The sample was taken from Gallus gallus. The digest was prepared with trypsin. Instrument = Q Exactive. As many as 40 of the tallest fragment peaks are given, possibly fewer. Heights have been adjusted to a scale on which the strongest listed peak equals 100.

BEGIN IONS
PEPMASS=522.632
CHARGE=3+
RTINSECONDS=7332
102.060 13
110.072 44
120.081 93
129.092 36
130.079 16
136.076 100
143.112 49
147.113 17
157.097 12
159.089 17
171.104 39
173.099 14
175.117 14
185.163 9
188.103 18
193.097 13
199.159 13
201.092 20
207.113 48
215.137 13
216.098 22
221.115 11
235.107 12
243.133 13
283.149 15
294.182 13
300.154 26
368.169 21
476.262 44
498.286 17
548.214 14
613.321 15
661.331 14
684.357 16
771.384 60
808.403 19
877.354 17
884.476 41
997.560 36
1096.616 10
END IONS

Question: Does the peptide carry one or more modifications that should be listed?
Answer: No, none to report.

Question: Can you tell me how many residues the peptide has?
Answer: A total of 15 residues.

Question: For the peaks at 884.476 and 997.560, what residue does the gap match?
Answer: gap=113.084; residue=leucine or isoleucine (L/I); residue mass=113.084

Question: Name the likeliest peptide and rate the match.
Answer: VGLEAVLLSAHPGFR
ID confidence: 99%

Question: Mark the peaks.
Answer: 120.08 = F immonium, 771.38 = y7, 110.07 = H immonium, 476.26 = y4, 884.48 = y8, 997.56 = y9, 300.15 = GLE internal, 684.36 = y6, 613.32 = y5, 175.12 = y1, 157.10 = b2

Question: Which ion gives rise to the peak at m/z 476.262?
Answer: The signal at m/z 476.262 corresponds to y4, namely the last 4 residues (PGFR), charge 1+.

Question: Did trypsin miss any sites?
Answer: It has none.